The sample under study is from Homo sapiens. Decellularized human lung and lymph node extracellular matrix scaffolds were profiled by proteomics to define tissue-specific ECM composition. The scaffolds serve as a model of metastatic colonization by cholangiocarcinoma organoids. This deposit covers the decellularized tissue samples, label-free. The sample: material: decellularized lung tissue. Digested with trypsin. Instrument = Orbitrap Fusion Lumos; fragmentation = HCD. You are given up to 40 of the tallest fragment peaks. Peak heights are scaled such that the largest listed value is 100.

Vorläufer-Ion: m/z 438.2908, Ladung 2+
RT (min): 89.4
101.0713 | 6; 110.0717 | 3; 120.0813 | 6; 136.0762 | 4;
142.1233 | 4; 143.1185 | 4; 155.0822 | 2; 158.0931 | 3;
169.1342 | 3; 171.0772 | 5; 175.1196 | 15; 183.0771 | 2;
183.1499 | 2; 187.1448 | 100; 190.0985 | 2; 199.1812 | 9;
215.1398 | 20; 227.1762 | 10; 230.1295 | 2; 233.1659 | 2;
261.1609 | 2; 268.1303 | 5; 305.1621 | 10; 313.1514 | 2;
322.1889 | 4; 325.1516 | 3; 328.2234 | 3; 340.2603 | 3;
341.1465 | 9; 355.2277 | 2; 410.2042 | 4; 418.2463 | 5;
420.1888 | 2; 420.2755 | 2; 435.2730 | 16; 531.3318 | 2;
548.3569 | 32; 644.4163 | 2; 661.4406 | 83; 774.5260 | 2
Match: TIILLFR, probability 0.99
PTMs: none; Molecular formula: C43H74N10O9; Calculated mass: 874.5640 Da; Precursor mass error: +3.4 ppm; Explained intensity: 83%; Backbone bonds with an ion: 6 of 6; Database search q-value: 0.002; Measured neutral mass: 874.567 Da; Cleavage: one end was not made by the enzyme
Peak identities:
- imm. F, 120.0813
- y1-NH3, 158.0931
- y1, 175.1196
- a2, 187.1448
- int II-CO, 199.1812
- b2, 215.1398
- int II, 227.1762
- int LF-CO, 233.1659
- int LF, 261.1609
- y2-NH3, 305.1621
- y2, 322.1889
- b3, 328.2234
- int IIL, 340.2603
- y3-NH3, 418.2463
- y3, 435.2730
- y4-NH3, 531.3318
- y4, 548.3569
- y5-NH3, 644.4163
- y5, 661.4406
- y6, 774.5260